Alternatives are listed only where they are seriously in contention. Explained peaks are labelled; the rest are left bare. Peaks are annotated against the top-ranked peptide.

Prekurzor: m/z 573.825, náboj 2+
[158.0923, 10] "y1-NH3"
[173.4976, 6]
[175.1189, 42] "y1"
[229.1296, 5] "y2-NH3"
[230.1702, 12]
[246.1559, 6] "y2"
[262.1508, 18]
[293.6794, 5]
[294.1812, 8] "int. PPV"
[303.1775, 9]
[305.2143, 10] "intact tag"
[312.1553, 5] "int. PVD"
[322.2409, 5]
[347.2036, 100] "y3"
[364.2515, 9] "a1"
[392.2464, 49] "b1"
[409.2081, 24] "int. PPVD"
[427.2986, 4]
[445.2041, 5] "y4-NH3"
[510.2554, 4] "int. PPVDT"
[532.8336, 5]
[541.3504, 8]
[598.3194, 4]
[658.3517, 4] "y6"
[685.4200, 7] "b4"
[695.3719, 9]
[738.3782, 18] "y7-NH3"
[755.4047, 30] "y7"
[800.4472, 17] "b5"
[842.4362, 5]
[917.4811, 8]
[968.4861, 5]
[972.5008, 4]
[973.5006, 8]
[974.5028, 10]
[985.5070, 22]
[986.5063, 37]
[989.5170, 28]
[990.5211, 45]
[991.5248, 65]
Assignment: [+304.2071]-SPPVDTAR
Confidence: 99%
Explained intensity: 52%
Bonds covered: 6 of 7
Neutral mass: 1145.635 Da

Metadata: The analysed material came from Rattus norvegicus. The sample: material: whole brain. The protease used was trypsin. Precursors were fragmented using HCD; instrument: Orbitrap Fusion.